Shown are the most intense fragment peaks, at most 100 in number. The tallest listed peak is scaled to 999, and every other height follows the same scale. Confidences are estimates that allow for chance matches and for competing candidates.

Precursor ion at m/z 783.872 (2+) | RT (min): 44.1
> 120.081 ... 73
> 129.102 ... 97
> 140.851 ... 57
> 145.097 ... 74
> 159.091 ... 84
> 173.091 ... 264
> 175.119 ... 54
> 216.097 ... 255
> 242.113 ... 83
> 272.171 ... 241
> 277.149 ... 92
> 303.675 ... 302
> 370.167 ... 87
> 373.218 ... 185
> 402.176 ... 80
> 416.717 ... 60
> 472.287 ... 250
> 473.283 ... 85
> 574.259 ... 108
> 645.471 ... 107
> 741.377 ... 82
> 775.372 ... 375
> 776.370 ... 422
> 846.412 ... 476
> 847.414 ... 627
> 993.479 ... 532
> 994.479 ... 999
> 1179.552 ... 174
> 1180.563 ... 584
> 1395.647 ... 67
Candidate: ATSQWFAGMDVTPR (0.99)
Modifications: none
Calculated mass: 1565.7297 Da
Explained intensity: 49%
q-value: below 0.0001
Protein: Isoleucine--tRNA ligase (ileS, A0AAQ0FG42)
Protein positions: 430-443
Fragment matches:
mz,ion
175.119,y1
272.171,y2
373.218,y3
472.287,y4
775.372,y7
846.412,y8
993.479,y9
1179.552,y10
173.091,b2
574.259,b5
242.113,b3-H2O
370.167,b4-H2O
145.097,a2
216.097,int. SQ
402.176,int. SQW
120.081,imm(F)
159.091,imm(W)

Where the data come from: Source organism: Burkholderia sp. H5.7(2011). The sample: strain: SRS-46; genome: SAMN08567954; material: cells; treatment: untreated (no uranium); dose: 0 µM uranium; time: 1 day; medium: 4 M medium with 0.04% yeast extract. The peptides result from digestion with trypsin. Instrument: Q Exactive.